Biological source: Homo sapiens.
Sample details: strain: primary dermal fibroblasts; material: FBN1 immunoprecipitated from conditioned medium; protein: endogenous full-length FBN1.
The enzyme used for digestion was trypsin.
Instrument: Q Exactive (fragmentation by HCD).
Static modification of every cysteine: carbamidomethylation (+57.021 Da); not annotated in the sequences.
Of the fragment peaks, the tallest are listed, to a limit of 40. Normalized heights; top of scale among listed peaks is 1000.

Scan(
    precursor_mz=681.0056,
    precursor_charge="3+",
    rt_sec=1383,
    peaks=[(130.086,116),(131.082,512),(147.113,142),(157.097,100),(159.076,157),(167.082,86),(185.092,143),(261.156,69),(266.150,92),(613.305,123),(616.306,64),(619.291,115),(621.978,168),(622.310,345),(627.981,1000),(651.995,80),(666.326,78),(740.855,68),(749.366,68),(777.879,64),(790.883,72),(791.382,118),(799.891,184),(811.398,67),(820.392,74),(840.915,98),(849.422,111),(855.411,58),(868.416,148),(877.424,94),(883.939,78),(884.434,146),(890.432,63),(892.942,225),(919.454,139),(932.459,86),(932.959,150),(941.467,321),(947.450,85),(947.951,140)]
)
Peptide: FIAAQGSSRSVVNM(ox)EWDK
Posterior probability: 25%
Competing matches: ASSPSIWDVKERTDYTGK at M+1 (confidence 15%); FIAAQGSSRSVVNMEW(ox)DK (confidence 5%)
Measured neutral mass: 2039.995 Da
Labelled peaks under the best match: 130.086 -> y(1)-NH3 | 147.113 -> y(1) | 261.156 -> b(2) | 855.411 -> y(15)(2+) | 890.432 -> b(16)(2+) | 947.450 -> y(17)(2+) | 947.951 -> b(17)(2+)